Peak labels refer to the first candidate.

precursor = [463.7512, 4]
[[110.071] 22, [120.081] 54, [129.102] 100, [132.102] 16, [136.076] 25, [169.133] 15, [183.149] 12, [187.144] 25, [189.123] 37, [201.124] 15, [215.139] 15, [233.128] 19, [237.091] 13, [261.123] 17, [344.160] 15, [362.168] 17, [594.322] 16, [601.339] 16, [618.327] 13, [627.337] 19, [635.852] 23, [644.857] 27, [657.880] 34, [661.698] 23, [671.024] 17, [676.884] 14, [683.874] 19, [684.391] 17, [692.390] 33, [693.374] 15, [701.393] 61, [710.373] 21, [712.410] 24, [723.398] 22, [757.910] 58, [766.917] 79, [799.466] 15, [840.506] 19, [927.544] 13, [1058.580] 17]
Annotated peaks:
766.917  b13^2
757.910  b13-H2O^2
189.123  y2
657.880  b11^2
136.076  imm(Y)
712.410  b6
723.398  b12^2
627.337  y11^2
840.506  b7
362.168  internal PYT
601.339  b10^2
344.160  internal PYT-H2O
618.327  y11-H2O^2
Proposed peptides:
1. KEGRQIKPYTLMSMVA	99%
Mods: none
Precursor mass error: +0.6 ppm
Matched intensity: 37%
Cleavages seen: 8 of 15
Source protein: Proteasome subunit beta type-3 (PSMB3, P49720)
Location: 77-92
Neutral mass: 1850.976 Da

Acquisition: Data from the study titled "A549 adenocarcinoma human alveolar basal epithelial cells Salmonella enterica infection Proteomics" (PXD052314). The study covers Escherichia coli and Homo sapiens. No protease digestion was performed before the peptides were measured. Instrument = Orbitrap Exploris 480; fragmentation = HCD.